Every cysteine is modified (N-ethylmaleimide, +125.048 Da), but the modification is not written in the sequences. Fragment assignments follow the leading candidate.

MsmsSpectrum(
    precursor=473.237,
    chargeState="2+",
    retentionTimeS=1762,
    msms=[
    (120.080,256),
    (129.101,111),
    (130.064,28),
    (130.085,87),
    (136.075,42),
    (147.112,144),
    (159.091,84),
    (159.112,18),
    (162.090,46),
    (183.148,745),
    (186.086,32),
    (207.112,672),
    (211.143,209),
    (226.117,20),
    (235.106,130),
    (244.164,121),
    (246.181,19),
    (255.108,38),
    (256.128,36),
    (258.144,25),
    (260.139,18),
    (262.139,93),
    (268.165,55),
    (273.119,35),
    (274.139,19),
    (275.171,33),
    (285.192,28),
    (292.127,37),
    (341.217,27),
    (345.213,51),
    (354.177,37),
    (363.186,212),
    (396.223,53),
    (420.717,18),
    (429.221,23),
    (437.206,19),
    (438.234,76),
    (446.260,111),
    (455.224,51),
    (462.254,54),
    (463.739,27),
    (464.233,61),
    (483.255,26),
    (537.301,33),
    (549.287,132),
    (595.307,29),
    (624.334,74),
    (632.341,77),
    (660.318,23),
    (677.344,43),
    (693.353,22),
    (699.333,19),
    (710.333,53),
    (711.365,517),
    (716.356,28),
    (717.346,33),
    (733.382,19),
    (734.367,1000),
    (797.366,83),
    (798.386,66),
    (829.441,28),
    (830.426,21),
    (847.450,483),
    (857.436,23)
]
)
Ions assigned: 120.080 is Imm-F, 129.101 is y1-H2O, 130.085 is y1-NH3, 136.075 is Imm-Y, 147.112 is y1, 207.112 is a2, 235.106 is b2, 256.128 is int SSV-H2O, 258.144 is y2-NH3, 274.139 is int SSV, 275.171 is y2, 420.717 is y7-H2O++, 438.234 is y3, 464.233 is precursor-H2O++, 537.301 is y4, 624.334 is y5, 693.353 is y6-H2O, 711.365 is y6
Top hit: SFSSVYQK (99%)
Mods: none | Intensity explained: 34% | Stretches of unproven order: S1-F2

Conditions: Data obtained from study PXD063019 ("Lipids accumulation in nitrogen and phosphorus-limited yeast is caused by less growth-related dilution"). Species in the dataset: Yarrowia lipolytica and Rhodotorula toruloides. Sample details: strain: IFO0880; material: cells; method: label-free data-dependent acquisition, Orbitrap Fusion Lumos. The digestion used trypsin. Fragmentation mode: HCD.